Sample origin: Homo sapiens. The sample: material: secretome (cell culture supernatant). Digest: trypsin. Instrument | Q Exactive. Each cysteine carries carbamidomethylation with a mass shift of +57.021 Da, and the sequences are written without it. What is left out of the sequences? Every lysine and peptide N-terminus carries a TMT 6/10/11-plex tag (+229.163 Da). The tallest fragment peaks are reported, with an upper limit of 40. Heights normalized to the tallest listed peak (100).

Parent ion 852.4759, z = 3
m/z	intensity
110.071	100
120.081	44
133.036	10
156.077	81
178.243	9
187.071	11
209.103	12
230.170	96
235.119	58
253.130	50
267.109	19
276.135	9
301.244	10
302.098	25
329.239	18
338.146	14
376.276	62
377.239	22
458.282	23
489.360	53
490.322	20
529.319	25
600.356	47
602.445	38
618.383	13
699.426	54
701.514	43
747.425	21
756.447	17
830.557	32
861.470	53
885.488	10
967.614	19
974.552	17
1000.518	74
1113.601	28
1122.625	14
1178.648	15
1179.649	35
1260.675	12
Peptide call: VEAAVGEDLFQEAHEVILK
Chance of being right: 0.99
Theoretical neutral mass: 2554.4048 Da | Bond coverage: 16 of 18 | Species: Homo sapiens | Neutral mass: 2554.406 Da | Residues the ladder does not order: Q11-A13
Matched peaks: 110.07 [imm(H)], 120.08 [imm(F)], 187.07 [internal GE], 209.10 [internal AH], 230.17 [intact tag], 267.11 [internal HE], 276.14 [internal FQ], 301.24 [a1], 302.10 [internal GED], 329.24 [b1], 338.15 [internal EAH], 376.28 [y1], 458.28 [b2], 489.36 [y2], 529.32 [b3], 600.36 [b4], 602.45 [y3], 699.43 [b5], 701.51 [y4], 756.45 [b6], 830.56 [y5], 885.49 [b7], 967.61 [y6], 1000.52 [b8], 1113.60 [b9], 1260.68 [b10]